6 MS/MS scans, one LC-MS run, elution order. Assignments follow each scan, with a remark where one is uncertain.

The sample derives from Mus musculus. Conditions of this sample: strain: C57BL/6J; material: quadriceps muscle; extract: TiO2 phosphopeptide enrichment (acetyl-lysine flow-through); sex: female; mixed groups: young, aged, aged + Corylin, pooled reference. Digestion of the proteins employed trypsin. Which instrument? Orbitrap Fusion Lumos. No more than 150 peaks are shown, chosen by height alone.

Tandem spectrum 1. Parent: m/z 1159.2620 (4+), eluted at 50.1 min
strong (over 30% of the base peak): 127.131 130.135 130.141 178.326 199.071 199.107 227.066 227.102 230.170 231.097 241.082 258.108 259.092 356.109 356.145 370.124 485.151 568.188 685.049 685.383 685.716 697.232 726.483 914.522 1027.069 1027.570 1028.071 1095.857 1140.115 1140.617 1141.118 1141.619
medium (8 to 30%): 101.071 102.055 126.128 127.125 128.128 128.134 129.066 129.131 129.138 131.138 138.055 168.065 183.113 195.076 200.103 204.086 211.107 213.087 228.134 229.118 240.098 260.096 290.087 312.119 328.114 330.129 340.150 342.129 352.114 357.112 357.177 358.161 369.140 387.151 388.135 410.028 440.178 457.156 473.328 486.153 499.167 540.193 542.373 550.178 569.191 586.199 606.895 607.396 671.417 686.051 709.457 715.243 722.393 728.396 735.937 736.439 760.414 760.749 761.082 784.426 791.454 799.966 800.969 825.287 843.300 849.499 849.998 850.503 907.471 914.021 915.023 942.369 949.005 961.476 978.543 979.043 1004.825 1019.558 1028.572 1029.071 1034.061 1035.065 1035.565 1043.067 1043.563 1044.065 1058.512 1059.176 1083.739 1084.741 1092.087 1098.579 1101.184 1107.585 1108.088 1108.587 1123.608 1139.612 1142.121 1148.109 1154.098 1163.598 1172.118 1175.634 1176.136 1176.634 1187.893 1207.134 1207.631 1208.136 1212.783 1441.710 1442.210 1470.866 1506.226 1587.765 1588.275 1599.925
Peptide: (+229.16)-MS(+79.97)DEET(+79.97)EQVEEEAQEEEVQEEAPEPEEK(+229.16)PRPK(+229.16) via the M+2 peak
Est. probability: 30%
Also possible: (+229.16)-MS(+79.97)DEET(+79.97)EQVEEEAQ(+0.98)EEEVQEEAPEPEEK(+229.16)PRPK(+229.16) via the M+1 peak 15%; (+229.16)-MS(+79.97)DEET(+79.97)EQ(+0.98)VEEEAQEEEVQEEAPEPEEK(+229.16)PRPK(+229.16) via the M+1 peak 10%; none of these 45%
Either deamidation, or the instrument picked a heavier isotope.
Annotation (top candidate):
130.135	tag reporter
230.170	intact tag
127.131	tag reporter
726.483	y(4)
130.141	tag reporter
102.055	E immonium
128.134	tag reporter
129.131	tag reporter
473.328	y(2)
129.138	tag reporter
126.128	tag reporter
542.373	y(5)^2+
1176.634	y(16)^2+ 2nd isotope
1083.739	y(5)
671.417	y(7)^2+
131.138	tag reporter
1176.136	y(16)^2+ isotope
128.128	tag reporter
127.125	tag reporter
1175.634	y(16)^2+
101.071	Q immonium
1212.783	y(6)
1084.741	y(5) isotope
606.895	y(6)^2+
607.396	y(6)^2+ isotope
709.457	y(4)-NH3

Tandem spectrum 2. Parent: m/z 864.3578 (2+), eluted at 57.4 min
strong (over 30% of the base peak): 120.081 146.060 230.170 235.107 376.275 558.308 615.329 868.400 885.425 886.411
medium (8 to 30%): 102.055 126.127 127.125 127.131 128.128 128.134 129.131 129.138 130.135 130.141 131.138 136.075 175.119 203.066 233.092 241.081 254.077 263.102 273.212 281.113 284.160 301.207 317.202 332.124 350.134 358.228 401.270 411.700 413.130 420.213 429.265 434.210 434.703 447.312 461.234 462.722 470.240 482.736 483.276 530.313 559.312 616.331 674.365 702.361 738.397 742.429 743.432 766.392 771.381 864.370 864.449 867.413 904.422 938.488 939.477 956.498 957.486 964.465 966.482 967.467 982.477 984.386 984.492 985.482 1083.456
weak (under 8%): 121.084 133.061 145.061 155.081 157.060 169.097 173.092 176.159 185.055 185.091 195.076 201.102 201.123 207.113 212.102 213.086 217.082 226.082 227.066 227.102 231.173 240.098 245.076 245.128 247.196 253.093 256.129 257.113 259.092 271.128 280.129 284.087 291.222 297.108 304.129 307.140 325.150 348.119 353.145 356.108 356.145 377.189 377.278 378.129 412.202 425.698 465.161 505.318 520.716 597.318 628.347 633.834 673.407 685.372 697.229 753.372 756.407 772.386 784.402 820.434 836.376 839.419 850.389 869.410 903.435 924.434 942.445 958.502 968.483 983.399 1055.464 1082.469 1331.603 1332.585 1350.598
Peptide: (+229.16)-AGAEGSS(+79.97)NVFSMFD
Est. probability: 95%
Elemental formula: C68[13C]4H108N16[15N]O28PS
Annotation:
120.081	F immonium
615.329	b(5)
558.308	b(4)
230.170	intact tag
885.425	b(8)-H3PO4
429.265	b(3)
771.381	b(7)-H3PO4
128.128	tag reporter
263.102	y(2)-H2O
126.127	tag reporter
128.134	tag reporter
131.138	tag reporter
129.131	tag reporter
130.141	tag reporter
127.125	tag reporter
127.131	tag reporter
129.138	tag reporter
130.135	tag reporter
358.228	b(2)
702.361	b(6)
281.113	y(2)
301.207	b(1)
616.331	b(5) isotope
273.212	a(1)
674.365	a(6)
401.270	a(3)
559.312	b(4) isotope
102.055	E immonium
530.313	a(4)
984.492	b(9)-H3PO4
983.399	b(8)
597.318	b(5)-H2O
1082.469	b(9)
231.173	intact tag isotope
121.084	F immonium isotope
772.386	b(7)-H3PO4 isotope

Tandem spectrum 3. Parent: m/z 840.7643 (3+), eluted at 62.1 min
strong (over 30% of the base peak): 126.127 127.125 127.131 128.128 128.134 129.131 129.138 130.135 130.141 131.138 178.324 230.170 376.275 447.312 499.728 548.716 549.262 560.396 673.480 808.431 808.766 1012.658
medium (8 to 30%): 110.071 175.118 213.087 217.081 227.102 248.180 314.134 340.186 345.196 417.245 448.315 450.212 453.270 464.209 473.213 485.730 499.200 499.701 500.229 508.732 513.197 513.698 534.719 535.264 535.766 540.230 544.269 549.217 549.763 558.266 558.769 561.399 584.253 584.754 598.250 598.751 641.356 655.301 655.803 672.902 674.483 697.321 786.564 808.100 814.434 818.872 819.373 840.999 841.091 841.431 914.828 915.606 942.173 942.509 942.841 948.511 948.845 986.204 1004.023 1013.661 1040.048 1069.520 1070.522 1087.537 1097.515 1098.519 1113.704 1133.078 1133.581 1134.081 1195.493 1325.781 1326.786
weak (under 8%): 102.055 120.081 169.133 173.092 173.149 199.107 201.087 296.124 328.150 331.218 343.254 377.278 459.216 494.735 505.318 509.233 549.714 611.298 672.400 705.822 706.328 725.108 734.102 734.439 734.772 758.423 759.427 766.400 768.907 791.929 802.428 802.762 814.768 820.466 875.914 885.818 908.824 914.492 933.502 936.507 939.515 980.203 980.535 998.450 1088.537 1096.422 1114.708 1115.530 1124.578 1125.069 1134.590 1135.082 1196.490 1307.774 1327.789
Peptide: (+229.16)-ERGS(+79.97)C(+45.99)HAVPDTPQ(+0.98)ILLAK(+229.16)
Est. probability: 90%
Elemental formula: C100[13C]8H181N26[15N]2O34PS2
Annotation:
230.170	intact tag
376.275	y(1)
447.312	y(2)
560.396	y(3)
130.135	tag reporter
673.480	y(4)
128.128	tag reporter
130.141	tag reporter
499.728	b(7)-H3PO4^2+
129.131	tag reporter
128.134	tag reporter
131.138	tag reporter
127.131	tag reporter
126.127	tag reporter
548.716	b(7)^2+
1012.658	y(7)
127.125	tag reporter
549.262	b(8)-H3PO4^2+
129.138	tag reporter
1325.781	y(10)
1326.786	y(10) isotope
598.250	b(8)^2+
786.564	y(5)
513.197	b(6)^2+
464.209	b(6)-H3PO4^2+
1097.515	b(8)-H3PO4
598.751	b(8)^2+ isotope
227.102	int(PQ(+0.98))
1013.661	y(7) isotope
549.763	b(8)-H3PO4^2+ isotope
655.803	b(10)-H3PO4^2+ isotope
314.134	int(PDT)
655.301	b(10)-H3PO4^2+
1113.704	y(8)
500.229	b(7)-H3PO4^2+ isotope
513.698	b(6)^2+ isotope
674.483	y(4) isotope
217.081	int(DT)
213.087	int(PD)
340.186	int(PQ(+0.98)I)
561.399	y(3) isotope
818.872	b(13)-H3PO4^2+
549.217	b(7)^2+ isotope
453.270	int(PQ(+0.98)IL)
1098.519	b(8)-H3PO4 isotope
1195.493	b(8)
808.100	p-H3PO4^3+
110.071	H immonium
819.373	b(13)-H3PO4^2+ isotope
540.230	int(PDTPQ(+0.98))
448.315	y(2) isotope
641.356	b(4)-H3PO4
915.606	y(6)
199.107	int(TP)
1114.708	y(8) isotope
998.450	b(7)-H3PO4
377.278	y(1) isotope
102.055	E immonium
1307.774	y(10)-H2O
331.218	a(1)
1327.789	y(10) 2nd isotope
1096.422	b(7)
296.124	int(PDT-H2O)
549.714	b(7)^2+ 2nd isotope
1196.490	b(8) isotope
706.328	b(11)-H3PO4^2+ isotope
705.822	b(11)-H3PO4^2+
328.150	int(TPQ(+0.98))

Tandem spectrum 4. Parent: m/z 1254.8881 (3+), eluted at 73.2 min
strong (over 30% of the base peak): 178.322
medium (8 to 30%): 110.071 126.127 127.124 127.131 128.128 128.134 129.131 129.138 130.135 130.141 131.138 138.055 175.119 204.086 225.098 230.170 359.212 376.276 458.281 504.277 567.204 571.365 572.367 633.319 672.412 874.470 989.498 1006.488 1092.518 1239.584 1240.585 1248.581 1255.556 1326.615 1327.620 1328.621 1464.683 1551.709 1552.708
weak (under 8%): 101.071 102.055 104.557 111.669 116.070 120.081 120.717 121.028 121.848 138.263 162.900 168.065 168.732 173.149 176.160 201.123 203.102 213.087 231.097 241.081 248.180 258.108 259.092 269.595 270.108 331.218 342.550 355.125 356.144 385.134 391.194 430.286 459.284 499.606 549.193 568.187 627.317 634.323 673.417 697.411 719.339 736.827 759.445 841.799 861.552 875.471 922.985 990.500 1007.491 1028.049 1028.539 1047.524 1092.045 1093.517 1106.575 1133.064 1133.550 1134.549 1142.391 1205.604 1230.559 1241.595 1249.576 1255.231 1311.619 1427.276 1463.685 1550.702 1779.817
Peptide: (+229.16)-EVITSDDGSDC(+45.99)GDATELDISHSFSGSLDELSER via the M+1 peak
Est. probability: 99%
Elemental formula: C150[13C]4H242N39[15N]O65S2
Annotation:
230.170	intact tag
128.134	tag reporter
458.281	b(2)
130.135	tag reporter
571.365	b(3)
633.319	y(5)
359.212	b(1)
129.131	tag reporter
129.138	tag reporter
1327.620	y(12) isotope
1326.615	y(12)
130.141	tag reporter
1092.518	y(10)
989.498	b(7)
1551.709	y(14) isotope
175.119	y(1)
131.138	tag reporter
127.131	tag reporter
110.071	H immonium
1328.621	y(12) 2nd isotope
1239.584	y(11)
1240.585	y(11) isotope
126.127	tag reporter
504.277	y(4)
128.128	tag reporter
672.412	b(4)
127.124	tag reporter
1248.581	b(10)
874.470	b(6)
1552.708	y(14) 2nd isotope
572.367	b(3) isotope
1464.683	y(13) isotope
990.500	b(7) isotope
634.323	y(5) isotope
430.286	a(2)
459.284	b(2) isotope
1249.576	b(10) isotope
1463.685	y(13)
759.445	b(5)
875.471	b(6) isotope
1093.517	y(10) isotope
331.218	a(1)
1241.595	y(11) 2nd isotope
1134.549	b(9) isotope
1550.702	y(14)
673.417	b(4) isotope
391.194	y(3)
1230.559	b(10)-H2O
1133.550	b(9)
120.081	F immonium
102.055	E immonium

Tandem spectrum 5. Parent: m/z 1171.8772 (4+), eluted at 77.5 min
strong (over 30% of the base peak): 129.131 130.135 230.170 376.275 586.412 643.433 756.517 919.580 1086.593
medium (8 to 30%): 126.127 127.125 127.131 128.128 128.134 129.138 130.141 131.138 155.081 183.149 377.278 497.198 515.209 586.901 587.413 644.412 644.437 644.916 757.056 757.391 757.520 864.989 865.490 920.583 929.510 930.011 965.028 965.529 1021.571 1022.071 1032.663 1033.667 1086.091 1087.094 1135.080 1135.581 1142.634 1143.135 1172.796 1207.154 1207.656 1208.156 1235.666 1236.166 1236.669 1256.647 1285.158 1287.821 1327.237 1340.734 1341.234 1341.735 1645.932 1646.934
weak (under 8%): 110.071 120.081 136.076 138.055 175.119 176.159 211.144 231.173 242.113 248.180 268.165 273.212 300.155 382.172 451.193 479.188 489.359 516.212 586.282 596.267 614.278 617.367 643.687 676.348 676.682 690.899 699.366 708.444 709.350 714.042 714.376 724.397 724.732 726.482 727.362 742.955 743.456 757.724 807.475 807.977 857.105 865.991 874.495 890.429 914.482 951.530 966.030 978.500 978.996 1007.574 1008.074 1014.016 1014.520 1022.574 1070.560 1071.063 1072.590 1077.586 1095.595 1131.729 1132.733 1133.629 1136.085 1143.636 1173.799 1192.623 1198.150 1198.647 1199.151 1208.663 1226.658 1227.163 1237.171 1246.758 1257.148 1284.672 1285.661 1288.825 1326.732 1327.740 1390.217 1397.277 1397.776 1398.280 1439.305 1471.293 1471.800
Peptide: (+229.16)-K(+229.16)K(+229.16)LDDQS(+79.97)EDEALELEGPLIM(+15.99)PGSGTDVLYIGPLK(+229.16) via the M+1 peak
Est. probability: 95%
Elemental formula: C194[13C]16H345N42[15N]4O68PS
Annotation:
643.433	y(4)
586.412	y(3)
376.275	y(1)
230.170	intact tag
756.517	y(5)
1086.593	b(13)-H3PO4^2+ isotope
130.135	tag reporter
919.580	y(6)
129.131	tag reporter
130.141	tag reporter
1086.091	b(13)-H3PO4^2+
128.134	tag reporter
128.128	tag reporter
129.138	tag reporter
1207.656	b(15)-H3PO4^2+ isotope
131.138	tag reporter
127.131	tag reporter
1236.166	b(16)-H3PO4^2+ isotope
126.127	tag reporter
865.490	b(9)-H3PO4^2+ isotope
644.437	y(4) isotope
864.989	b(9)-H3PO4^2+
1022.071	b(12)-H3PO4^2+ isotope
965.529	b(11)-H3PO4^2+ isotope
515.209	int(PGSGTD)
1207.154	b(15)-H3PO4^2+
127.125	tag reporter
1235.666	b(16)-H3PO4^2+
965.028	b(11)-H3PO4^2+
1087.094	b(13)-H3PO4^2+ 2nd isotope
1032.663	y(7)
1142.634	b(14)-H3PO4^2+
586.901	b(4)^2+
757.520	y(5) isotope
1287.821	b(5)
1143.135	b(14)-H3PO4^2+ isotope
920.583	y(6) isotope
757.391	b(13)^3+ isotope
1021.571	b(12)-H3PO4^2+
930.011	b(10)-H3PO4^2+ isotope
1135.581	b(13)^2+ isotope
1645.932	y(14)
587.413	y(3) isotope
644.412	b(5)^2+
1341.234	b(18)-H3PO4^2+ isotope
1033.667	y(7) isotope
1135.080	b(13)^2+
1236.669	b(16)-H3PO4^2+ 2nd isotope
644.916	b(5)^2+ isotope
1208.156	b(15)-H3PO4^2+ 2nd isotope
1341.735	b(18)-H3PO4^2+ 2nd isotope
929.510	b(10)-H3PO4^2+
183.149	int(PL-CO)
1646.934	y(14) isotope
757.056	b(13)^3+
155.081	int(GP)
1340.734	b(18)-H3PO4^2+
377.278	y(1) isotope
1288.825	b(5) isotope
742.955	b(7)-H3PO4^2+
1143.636	b(14)-H3PO4^2+ 2nd isotope
966.030	b(11)-H3PO4^2+ 2nd isotope
1136.085	b(13)^2+ 2nd isotope
489.359	y(2)
1014.520	b(11)^2+ isotope
1070.560	b(12)^2+
268.165	int(GPL)
211.144	int(PL)
1397.776	b(19)-H3PO4^2+ isotope
1132.733	y(8) isotope
516.212	int(PGSGTD) isotope
1071.063	b(12)^2+ isotope
757.724	b(13)^3+ 2nd isotope
1397.277	b(19)-H3PO4^2+
743.456	b(7)-H3PO4^2+ isotope
1398.280	b(19)-H3PO4^2+ 2nd isotope
865.991	b(9)-H3PO4^2+ 2nd isotope
676.348	b(11)^3+
807.977	b(8)-H3PO4^2+ isotope
1022.574	b(12)-H3PO4^2+ 2nd isotope
978.500	b(10)^2+
136.076	Y immonium
242.113	int(PGS)
807.475	b(8)-H3PO4^2+
1246.758	y(9)
676.682	b(11)^3+ isotope
714.376	b(12)^3+ isotope
1014.016	b(11)^2+
714.042	b(12)^3+
231.173	intact tag isotope
708.444	b(6)^2+
1131.729	y(8)
300.155	int(LEG)
1208.663	b(15)-H3PO4^2+ 3rd isotope
1237.171	b(16)-H3PO4^2+ 3rd isotope
978.996	b(10)^2+ isotope

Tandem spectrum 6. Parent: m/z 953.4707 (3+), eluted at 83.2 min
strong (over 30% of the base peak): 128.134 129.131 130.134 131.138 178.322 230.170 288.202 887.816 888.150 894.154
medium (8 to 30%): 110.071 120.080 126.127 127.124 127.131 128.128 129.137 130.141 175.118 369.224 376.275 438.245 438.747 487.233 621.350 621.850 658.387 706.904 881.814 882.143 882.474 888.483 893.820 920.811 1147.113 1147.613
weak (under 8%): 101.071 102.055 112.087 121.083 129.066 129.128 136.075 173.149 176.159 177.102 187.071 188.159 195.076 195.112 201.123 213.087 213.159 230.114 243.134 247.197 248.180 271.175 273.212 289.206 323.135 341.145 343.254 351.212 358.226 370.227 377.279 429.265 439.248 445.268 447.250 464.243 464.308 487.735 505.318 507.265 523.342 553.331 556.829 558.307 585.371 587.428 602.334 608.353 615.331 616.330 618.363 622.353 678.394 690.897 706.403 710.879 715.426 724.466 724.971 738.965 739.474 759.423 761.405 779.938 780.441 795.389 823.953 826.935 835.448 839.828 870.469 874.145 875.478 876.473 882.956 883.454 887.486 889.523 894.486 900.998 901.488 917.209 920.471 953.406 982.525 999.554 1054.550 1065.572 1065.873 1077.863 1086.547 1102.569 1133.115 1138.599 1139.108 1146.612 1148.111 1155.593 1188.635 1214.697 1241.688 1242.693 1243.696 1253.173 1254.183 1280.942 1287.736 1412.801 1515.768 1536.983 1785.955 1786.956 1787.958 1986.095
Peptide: (+229.16)-LRLEEELELGFSAS(+79.97)PPSRS(+79.97)PPR via the M+2 peak
Est. probability: 65%
Also possible: (+229.16)-LRLEEELELGFSAS(+79.97)PPS(+79.97)RSPPR via the M+2 peak 15%; (+229.16)-LRLEEELELGFS(+79.97)ASPPSRS(+79.97)PPR via the M+2 peak 5%; none of these 15%
Positional isomers that this scan does not fully resolve.
Annotation (top candidate):
230.170	intact tag
130.134	tag reporter
131.138	tag reporter
129.131	tag reporter
128.134	tag reporter
130.141	tag reporter
369.224	y(3)
127.124	tag reporter
120.080	F immonium
438.245	y(4)-H3PO4
127.131	tag reporter
128.128	tag reporter
126.127	tag reporter
129.137	tag reporter
175.118	y(1)
706.904	b(10)^2+ isotope
621.850	b(8)^2+ isotope
621.350	b(8)^2+
487.233	y(8)^2+
1786.956	b(14)-H3PO4 isotope
706.403	b(10)^2+
1787.958	b(14)-H3PO4 2nd isotope
370.227	y(3) isotope
1243.696	b(8) 2nd isotope
487.735	y(8)^2+ isotope
112.087	R-NH3 immonium
622.353	b(8)^2+ 2nd isotope
779.938	b(11)^2+
1242.693	b(8) isotope
556.829	b(7)^2+
875.478	y(8)-H3PO4
780.441	b(11)^2+ isotope
102.055	E immonium
439.248	y(4)-H3PO4 isotope
1785.955	b(14)-H3PO4
1241.688	b(8)
129.128	tag reporter
121.083	F immonium isotope
351.212	y(3)-H2O
343.254	b(1)